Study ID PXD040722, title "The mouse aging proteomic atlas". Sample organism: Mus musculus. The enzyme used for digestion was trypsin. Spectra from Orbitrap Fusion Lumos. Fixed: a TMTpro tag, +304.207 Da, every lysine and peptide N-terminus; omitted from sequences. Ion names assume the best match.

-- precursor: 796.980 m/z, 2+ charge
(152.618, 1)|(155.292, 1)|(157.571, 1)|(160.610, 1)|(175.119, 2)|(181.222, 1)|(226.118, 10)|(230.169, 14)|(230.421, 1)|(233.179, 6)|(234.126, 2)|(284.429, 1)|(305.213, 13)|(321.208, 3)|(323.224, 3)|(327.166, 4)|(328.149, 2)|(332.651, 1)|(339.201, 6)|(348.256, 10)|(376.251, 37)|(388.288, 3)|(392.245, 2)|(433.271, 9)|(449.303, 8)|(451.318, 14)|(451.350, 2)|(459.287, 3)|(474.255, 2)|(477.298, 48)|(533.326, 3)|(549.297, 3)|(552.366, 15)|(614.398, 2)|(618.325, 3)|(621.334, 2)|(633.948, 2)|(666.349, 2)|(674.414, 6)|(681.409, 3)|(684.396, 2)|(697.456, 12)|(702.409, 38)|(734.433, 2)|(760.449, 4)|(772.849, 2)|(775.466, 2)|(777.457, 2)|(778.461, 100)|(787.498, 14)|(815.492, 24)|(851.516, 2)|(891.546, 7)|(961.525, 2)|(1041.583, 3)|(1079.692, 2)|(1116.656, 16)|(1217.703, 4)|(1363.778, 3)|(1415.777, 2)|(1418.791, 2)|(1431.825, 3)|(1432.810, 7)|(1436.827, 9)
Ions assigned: y(1) +K at 451.32 | y(2) +T at 552.37 | y(3) +E at 681.41 | y(4) +P at 778.46 | y(5) +I at 891.55 | y(7) +PQ at 1116.66 | y(8) +T at 1217.70 | b(1) +A at 376.25 | b(2) +T at 477.30 | b(4) +PQ at 702.41 | b(5) +I at 815.49 | b(7) +PE at 1041.58 | y(4)-H2O at 760.45 | b(2)-H2O at 459.29 | b(4)-H2O at 684.40 | a(1) at 348.26 | a(2) at 449.30 | a(4) at 674.41 | a(5) at 787.50 | int. PQ at 226.12 | int. TPQ at 327.17 | int. PET at 328.15 | int. PQI at 339.20 | int. PQIPET at 666.35 | intact tag at 305.21
Likeliest peptide: ATPQIPETK [very high]
PTMs: only the fixed ones; Molecular formula: C59[13C]14H123N13[15N]4O21; Matched intensity: 76%; Precursor neutral mass: 1591.945 Da